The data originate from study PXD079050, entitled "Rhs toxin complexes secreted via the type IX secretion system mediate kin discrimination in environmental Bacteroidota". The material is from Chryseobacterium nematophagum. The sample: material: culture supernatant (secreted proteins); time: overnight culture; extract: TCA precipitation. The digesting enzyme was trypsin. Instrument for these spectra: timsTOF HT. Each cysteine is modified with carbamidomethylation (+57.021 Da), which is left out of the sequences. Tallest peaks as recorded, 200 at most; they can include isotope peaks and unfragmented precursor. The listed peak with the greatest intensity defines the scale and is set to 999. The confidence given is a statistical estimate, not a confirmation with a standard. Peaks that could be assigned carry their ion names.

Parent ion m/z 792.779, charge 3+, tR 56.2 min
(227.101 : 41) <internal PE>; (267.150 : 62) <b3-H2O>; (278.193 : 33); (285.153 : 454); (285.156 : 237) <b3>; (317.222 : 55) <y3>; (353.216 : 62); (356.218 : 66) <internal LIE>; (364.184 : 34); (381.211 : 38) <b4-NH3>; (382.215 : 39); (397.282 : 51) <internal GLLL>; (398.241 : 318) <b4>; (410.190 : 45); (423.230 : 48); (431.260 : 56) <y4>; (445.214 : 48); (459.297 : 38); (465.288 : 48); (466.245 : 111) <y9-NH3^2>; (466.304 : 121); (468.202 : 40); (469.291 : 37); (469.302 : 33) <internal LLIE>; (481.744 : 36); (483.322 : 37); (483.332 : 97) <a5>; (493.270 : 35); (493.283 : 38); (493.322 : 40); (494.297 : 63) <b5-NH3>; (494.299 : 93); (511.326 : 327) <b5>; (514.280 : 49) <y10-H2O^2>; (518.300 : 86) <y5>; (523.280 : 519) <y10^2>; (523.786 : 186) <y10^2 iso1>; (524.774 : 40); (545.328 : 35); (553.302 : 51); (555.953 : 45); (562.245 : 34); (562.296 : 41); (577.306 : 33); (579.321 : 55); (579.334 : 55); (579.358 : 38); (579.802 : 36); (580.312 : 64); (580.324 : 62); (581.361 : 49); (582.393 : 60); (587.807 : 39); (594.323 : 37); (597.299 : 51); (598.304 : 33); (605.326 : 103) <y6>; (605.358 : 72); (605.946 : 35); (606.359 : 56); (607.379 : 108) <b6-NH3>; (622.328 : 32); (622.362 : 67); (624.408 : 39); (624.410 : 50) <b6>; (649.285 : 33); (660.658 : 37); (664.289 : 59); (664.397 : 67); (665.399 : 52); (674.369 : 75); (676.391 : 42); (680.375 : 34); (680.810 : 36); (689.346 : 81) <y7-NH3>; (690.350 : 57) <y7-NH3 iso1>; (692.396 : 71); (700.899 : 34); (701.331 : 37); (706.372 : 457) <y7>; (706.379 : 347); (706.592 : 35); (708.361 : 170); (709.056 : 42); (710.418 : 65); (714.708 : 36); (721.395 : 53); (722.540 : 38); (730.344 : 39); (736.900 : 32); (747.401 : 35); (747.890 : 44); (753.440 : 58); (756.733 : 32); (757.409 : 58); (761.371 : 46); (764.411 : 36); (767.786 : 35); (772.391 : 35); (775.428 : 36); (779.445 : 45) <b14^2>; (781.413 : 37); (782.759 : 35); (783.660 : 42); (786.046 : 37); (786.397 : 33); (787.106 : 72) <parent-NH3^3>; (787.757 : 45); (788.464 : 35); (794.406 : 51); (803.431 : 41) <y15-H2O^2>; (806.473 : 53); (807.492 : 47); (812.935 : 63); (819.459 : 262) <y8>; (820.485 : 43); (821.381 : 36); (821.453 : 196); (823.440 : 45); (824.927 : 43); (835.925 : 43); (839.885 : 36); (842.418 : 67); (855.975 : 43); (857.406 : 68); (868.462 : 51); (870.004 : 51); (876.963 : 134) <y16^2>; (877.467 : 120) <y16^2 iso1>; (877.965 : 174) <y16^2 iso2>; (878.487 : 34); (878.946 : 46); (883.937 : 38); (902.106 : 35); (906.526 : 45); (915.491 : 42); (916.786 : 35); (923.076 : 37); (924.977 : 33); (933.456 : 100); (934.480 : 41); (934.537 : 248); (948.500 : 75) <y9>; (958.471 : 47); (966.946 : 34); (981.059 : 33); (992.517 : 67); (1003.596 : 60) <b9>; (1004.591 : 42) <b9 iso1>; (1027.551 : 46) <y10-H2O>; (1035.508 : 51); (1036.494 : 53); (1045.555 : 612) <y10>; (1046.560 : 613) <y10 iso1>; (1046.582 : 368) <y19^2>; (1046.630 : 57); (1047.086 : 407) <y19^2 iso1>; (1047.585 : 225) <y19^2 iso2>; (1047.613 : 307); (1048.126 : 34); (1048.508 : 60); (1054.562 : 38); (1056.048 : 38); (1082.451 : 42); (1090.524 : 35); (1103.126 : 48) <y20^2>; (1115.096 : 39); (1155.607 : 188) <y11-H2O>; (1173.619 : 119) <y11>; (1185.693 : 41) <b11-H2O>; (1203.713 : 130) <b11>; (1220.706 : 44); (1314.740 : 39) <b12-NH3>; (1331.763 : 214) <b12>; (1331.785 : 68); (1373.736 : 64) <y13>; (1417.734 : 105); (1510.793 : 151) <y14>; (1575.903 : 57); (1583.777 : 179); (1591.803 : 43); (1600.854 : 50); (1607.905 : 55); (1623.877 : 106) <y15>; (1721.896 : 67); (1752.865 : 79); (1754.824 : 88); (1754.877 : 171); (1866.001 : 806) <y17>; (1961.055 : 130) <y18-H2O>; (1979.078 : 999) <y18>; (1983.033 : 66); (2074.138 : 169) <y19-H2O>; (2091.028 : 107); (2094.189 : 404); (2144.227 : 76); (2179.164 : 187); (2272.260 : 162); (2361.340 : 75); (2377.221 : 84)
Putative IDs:
* NGLLLIELHSLQPELTSSNIGK 0.99
Mods: none
Chemical formula: C105H178N28O34
Calculated mass: 2375.3060 Da
Share of listed intensity explained: 51%
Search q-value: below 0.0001